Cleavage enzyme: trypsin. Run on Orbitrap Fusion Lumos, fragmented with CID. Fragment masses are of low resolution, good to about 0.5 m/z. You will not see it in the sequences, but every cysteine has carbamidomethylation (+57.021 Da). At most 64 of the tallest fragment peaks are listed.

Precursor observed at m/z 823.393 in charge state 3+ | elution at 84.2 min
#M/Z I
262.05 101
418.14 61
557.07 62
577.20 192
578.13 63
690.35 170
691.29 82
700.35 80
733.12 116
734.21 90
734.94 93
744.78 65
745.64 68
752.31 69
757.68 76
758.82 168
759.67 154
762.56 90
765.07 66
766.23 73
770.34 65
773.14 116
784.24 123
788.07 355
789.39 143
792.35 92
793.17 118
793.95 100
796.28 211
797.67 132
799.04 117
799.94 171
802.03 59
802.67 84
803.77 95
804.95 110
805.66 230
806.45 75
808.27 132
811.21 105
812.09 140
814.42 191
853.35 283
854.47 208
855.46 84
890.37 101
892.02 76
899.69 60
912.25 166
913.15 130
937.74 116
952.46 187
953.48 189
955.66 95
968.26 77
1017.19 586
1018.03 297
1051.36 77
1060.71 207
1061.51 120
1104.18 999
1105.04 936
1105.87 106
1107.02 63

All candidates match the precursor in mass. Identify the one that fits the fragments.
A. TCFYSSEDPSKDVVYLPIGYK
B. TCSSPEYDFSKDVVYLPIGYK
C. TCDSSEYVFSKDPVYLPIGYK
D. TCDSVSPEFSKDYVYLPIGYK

B, that is, TCSSPEYDFSKDVVYLPIGYK. Looking at matched b and y ions, we get 12 for A, 14 for B, 10 for C and 11 for D.

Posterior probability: 99%
Peak labels: 262.05 (b2); 418.14 (b4-H2O); 577.20 (y5); 578.13 (y5 M+1); 690.35 (y6); 700.35 (b12-H2O 2+); 758.82 (b13 2+); 765.07 (y13 2+); 808.27 (b14 2+); 853.35 (y7); 912.25 (a8); 952.46 (y8); 968.26 (y16 2+); 1017.19 (y17 2+); 1060.71 (y18 2+); 1104.18 (y19 2+)